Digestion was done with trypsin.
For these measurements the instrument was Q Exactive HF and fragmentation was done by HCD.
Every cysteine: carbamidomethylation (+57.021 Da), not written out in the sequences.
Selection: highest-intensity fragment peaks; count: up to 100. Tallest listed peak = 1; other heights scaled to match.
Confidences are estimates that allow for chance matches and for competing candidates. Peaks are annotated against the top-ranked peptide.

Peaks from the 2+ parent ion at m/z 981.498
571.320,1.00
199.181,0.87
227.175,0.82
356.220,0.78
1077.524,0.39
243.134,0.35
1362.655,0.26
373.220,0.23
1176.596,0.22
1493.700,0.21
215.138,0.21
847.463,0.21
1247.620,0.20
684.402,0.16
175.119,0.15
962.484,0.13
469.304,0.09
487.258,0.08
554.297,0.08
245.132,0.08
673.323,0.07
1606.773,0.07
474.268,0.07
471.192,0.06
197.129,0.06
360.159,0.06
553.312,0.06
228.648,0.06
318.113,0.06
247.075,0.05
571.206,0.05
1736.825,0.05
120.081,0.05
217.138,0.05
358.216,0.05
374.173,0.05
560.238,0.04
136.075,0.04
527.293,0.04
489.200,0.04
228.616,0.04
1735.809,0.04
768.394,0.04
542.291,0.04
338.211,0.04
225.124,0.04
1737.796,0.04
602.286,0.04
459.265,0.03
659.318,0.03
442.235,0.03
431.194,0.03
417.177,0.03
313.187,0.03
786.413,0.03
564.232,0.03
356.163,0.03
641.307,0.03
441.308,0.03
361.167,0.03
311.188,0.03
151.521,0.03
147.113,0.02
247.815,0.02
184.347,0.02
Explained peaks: y1 +R 175.119, y3 +PT 373.220, y4 +T 474.268, y5 +P 571.320, y6 +I 684.402, y7 +Y 847.463, y8 +D 962.484, y9 +D 1077.524, y10 +V 1176.596, y11 +A 1247.620, y12 +D 1362.655, y13 +M 1493.700, y14 +L 1606.773, y15 +E 1735.809, b2 +IL 227.175, b3 +E 356.220, b4 +L 469.304, b7 +MDA 786.413, y5-H2O 553.312, y5-NH3 554.297, y12-NH3(2+) 673.323, b3-H2O 338.211, b7-H2O 768.394, a2 199.181, a4 441.308, int LE-CO 215.138, int LM-CO 217.138, int LE-H2O 225.124, int LE 243.134, int LM 245.132, int MD 247.075, int MDA 318.113, int ELM-H2O 356.163, int LMD 360.159, int ELM 374.173, int MDAV 417.177, int LMDA 431.194, int LELM 487.258, int ELMD 489.200, imm(Y) 136.075, y15 M+1 1736.825
Candidates:
#1 ILELMDAVDDYIPTPTR, probability 99%
Modifications: none | Calculated mass: 1960.9816 Da | Intensity explained: 89% | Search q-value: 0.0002 | Neutral mass: 1960.981 Da | Residues whose order the peaks leave open: P15-T16